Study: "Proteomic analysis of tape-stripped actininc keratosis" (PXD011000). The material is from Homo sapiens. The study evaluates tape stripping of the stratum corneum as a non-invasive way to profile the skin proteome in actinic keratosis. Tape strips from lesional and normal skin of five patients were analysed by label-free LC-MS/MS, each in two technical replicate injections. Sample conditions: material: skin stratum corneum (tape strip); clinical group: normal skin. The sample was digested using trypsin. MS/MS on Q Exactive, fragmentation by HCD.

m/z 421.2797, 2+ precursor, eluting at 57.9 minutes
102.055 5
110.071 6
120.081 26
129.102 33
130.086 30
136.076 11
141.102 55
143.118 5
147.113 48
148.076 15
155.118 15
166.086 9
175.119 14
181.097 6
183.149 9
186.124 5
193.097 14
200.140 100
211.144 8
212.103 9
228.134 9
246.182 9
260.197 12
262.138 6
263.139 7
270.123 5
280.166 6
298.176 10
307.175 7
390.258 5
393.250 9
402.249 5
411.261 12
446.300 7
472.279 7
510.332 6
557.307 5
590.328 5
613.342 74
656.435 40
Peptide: (cam)-KPISIVK (prob. 45%) or (cam)-KPLSLVK (prob. 45%)
Assignments (top candidate): 147.113 y_1 | 656.435 y_6 | 129.102 y_1-H2O | 130.086 y_1-NH3 | 411.261 internal PISI | 298.176 internal PIS | 246.182 y_2 | 446.300 y_4 | 280.166 internal PIS-H2O | 510.332 internal PISIV | 186.124 b_1